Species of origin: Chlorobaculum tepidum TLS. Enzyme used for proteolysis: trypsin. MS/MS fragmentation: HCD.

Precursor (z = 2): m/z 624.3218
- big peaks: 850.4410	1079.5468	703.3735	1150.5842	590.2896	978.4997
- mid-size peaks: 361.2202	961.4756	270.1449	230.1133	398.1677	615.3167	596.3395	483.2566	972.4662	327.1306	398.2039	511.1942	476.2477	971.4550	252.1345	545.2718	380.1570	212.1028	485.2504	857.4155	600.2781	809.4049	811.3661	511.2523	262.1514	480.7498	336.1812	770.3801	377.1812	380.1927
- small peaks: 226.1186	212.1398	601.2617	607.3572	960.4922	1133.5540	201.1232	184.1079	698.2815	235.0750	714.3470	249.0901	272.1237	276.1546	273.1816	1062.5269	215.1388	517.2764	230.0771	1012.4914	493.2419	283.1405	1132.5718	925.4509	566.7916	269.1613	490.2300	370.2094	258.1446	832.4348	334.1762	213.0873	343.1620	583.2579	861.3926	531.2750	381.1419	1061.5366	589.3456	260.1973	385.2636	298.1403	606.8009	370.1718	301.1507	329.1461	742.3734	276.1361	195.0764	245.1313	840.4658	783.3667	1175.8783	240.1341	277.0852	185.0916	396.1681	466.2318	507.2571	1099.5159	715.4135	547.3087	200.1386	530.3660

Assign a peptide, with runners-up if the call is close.
PATQFINDVSR
Probability correct: 0.99
Also possible: nothing close

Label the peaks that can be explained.
int. TQ-18 212.10; int. ND 230.08; int. TQ 230.11; b3-18 252.13; y2 262.15; b3 270.14; int. QF 276.14; int. ATQ-18 283.14; int. ATQ 301.15; int. NDV 329.15; int. IND 343.16; y3 361.22; a4 370.21; int. TQF 377.18; b4-18 380.19; b4 398.20; y4 476.25; y8-18^2 480.75; int. FIND 490.23; a5 517.28; y9-18^2 531.28; b5 545.27; y10-18^2 566.79; y5 590.29; parent-18^2 615.32; y6 703.37; y7-18 832.43; y7 850.44; y8-18 960.49; y8-17 961.48; y8 978.50; y9-18 1061.54; y9-17 1062.53; y9 1079.55; y10-18 1132.57; y10-17 1133.55; y10 1150.58

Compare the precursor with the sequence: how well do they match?
The expected m/z is 624.3226, making the error -1.2 ppm.

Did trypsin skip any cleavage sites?
It has none.